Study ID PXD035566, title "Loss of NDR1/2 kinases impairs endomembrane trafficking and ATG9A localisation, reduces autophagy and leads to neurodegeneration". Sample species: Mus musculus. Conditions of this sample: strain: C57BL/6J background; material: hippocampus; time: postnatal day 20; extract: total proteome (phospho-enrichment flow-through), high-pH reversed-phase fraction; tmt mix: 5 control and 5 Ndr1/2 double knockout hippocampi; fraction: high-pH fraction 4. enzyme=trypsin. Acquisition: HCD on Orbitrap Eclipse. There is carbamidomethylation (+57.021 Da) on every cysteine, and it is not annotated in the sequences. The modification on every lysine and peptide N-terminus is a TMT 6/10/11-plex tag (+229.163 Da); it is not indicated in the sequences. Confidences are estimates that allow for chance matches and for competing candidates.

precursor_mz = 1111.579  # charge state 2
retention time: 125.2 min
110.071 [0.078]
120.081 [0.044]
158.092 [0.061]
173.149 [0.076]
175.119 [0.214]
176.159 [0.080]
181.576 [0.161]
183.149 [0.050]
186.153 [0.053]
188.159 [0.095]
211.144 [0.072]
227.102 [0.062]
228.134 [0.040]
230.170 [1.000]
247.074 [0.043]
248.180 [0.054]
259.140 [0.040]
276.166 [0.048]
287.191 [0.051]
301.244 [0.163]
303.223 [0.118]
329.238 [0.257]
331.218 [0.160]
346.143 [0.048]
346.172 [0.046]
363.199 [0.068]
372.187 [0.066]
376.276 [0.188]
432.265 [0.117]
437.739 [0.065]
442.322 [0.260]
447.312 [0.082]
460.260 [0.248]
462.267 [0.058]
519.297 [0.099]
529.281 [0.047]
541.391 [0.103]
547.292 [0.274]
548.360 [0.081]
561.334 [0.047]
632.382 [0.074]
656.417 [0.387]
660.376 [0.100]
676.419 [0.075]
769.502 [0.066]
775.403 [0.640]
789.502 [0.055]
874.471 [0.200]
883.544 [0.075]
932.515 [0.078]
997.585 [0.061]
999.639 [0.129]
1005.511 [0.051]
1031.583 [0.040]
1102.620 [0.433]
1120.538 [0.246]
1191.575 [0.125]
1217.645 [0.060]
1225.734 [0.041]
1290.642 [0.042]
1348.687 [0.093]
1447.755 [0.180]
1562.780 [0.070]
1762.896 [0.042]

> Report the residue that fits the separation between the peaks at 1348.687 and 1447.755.
Gap of 99.068 observed, consistent with residue mass 99.068 for valine (V).

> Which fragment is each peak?
y1 +R	175.119
y2 +T	276.166
y3 +S	363.199
y4 +V	462.267
y5 +V	561.334
y9	932.515
y10 +V	1031.583
y11 +A	1102.620
y12 +D	1217.645
y13 +M	1348.687
y14 +V	1447.755
y15 +D	1562.780
y17 +SI	1762.896
b1 +T	331.218
b2 +E	460.260
b3 +S	547.292
b4 +I	660.376
b5 +D	775.403
b6 +V	874.471
b7 +M	1005.511
b8 +D	1120.538
b9 +A	1191.575
b10 +V	1290.642
y1-NH3	158.092
y2-NH3	259.140
y3-NH3	346.172
b3-H2O	529.281
a1	303.223
a2	432.265
a3	519.297
a4	632.382
int(NI)	228.134
int(MD)	247.074
int(DVM)	346.143
int(GSNI)	372.187
intact tag	230.170

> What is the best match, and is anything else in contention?
1. TESIDVMDAVGSNIVVSTR 99%

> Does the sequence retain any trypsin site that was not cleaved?
None were missed.

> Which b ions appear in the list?
b1, b2, b3, b4, b5, b6, b7, b8, b9 and b10.

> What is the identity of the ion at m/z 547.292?
m/z 547.292: b3, the first 3 residues (TES), charge 1+.

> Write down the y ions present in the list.
y1, y2, y3, y4, y5, y9, y10, y11, y12, y13, y14, y15 and y17.